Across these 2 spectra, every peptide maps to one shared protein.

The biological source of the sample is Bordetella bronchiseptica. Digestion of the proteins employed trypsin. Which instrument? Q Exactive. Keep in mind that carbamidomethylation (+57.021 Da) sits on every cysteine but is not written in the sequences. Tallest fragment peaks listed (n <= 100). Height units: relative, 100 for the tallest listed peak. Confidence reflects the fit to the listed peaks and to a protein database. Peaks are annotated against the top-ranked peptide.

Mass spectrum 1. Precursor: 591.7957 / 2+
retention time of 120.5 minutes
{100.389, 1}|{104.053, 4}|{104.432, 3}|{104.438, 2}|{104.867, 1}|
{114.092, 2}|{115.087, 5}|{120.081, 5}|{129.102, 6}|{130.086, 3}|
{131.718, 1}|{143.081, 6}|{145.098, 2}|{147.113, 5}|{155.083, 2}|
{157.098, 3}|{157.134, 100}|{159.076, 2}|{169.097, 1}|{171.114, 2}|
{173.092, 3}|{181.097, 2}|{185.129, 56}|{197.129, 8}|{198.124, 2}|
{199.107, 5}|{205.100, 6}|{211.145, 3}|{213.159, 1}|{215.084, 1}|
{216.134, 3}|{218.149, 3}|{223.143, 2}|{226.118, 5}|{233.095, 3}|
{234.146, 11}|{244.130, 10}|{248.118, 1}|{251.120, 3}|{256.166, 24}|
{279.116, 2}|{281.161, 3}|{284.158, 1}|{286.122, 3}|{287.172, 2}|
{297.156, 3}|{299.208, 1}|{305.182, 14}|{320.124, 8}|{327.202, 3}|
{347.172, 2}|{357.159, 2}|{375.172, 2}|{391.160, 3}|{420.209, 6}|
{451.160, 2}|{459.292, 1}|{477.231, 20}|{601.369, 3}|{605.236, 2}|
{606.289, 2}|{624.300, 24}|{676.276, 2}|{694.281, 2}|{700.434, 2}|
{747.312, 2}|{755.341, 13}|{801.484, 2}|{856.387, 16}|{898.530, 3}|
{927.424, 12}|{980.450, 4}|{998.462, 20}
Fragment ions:
| m/z | ion |
|---|---|
| 147.113 | y1 +K |
| 234.146 | y2 +S |
| 305.182 | y3 +A |
| 420.209 | y4 +D |
| 477.231 | y5 +G |
| 624.300 | y6 +F |
| 755.341 | y7 +M |
| 856.387 | y8 +T |
| 927.424 | y9 +A |
| 998.462 | y10 +A |
| 185.129 | b2 +AI |
| 256.166 | b3 +A |
| 327.202 | b4 +A |
| 129.102 | y1-H2O |
| 130.086 | y1-NH3 |
| 216.134 | y2-H2O |
| 287.172 | y3-H2O |
| 606.289 | y6-H2O |
| 980.450 | y10-H2O |
| 157.134 | a2 |
| 299.208 | a4 |
| 115.087 | int(AA-CO) |
| 143.081 | int(AA) |
| 145.098 | int(AT-CO) |
| 155.083 | int(AT-H2O) |
| 159.076 | int(AS) |
| 173.092 | int(AT) |
| 205.100 | int(TM-CO) |
| 215.084 | int(TM-H2O) |
| 226.118 | int(AAT-H2O) |
| 233.095 | int(TM) |
| 244.130 | int(AAT) |
| 251.120 | int(MF-CO) |
| 279.116 | int(MF) |
| 320.124 | int(FGD) |
| 375.172 | int(AATM) |
| 391.160 | int(FGDA) |
| 104.053 | immonium M |
| 120.081 | immonium F |
First choice: AIAATMFGDASK, 99%

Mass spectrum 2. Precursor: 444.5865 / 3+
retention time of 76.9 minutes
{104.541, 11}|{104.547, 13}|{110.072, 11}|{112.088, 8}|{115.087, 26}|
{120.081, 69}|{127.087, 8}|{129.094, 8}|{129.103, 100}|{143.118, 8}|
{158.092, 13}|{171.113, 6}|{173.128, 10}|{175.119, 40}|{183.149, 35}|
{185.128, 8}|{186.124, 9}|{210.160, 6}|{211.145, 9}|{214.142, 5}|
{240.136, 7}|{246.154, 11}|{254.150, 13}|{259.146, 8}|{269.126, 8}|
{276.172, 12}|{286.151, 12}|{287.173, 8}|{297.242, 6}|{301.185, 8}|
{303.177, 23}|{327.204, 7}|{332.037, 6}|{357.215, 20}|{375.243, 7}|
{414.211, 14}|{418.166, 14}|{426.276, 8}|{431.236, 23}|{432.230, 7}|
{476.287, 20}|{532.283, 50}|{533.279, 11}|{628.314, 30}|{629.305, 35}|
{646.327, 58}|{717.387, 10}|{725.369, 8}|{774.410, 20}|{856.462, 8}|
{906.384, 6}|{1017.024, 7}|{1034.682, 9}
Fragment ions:
| m/z | ion |
|---|---|
| 175.119 | y1 +R |
| 303.177 | y2 +Q |
| 431.236 | y3 +Q |
| 532.283 | y4 +T |
| 646.327 | y5 +N |
| 856.462 | y7 +PL |
| 276.172 | b2 +FK |
| 375.243 | b3 +V |
| 476.287 | b4 +T |
| 287.173 | b5(2+) +P |
| 158.092 | y1-NH3 |
| 286.151 | y2-NH3 |
| 414.211 | y3-NH3 |
| 628.314 | y5-H2O |
| 629.305 | y5-NH3 |
| 259.146 | b2-NH3 |
| 183.149 | int(PL-CO) |
| 211.145 | int(PL) |
| 112.088 | immonium R-NH3 |
| 120.081 | immonium F |
First choice: FKVTPLNTQQR, 98%

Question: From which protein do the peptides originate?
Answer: General L-amino acid-binding periplasmic protein AapJ (aapJ_2, A0ABR4RI95).

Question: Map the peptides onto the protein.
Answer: AIAATMFGDASK (65-76), FKVTPLNTQQR (77-87).

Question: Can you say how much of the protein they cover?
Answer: The covered part amounts to 23 of 338 residues (7%).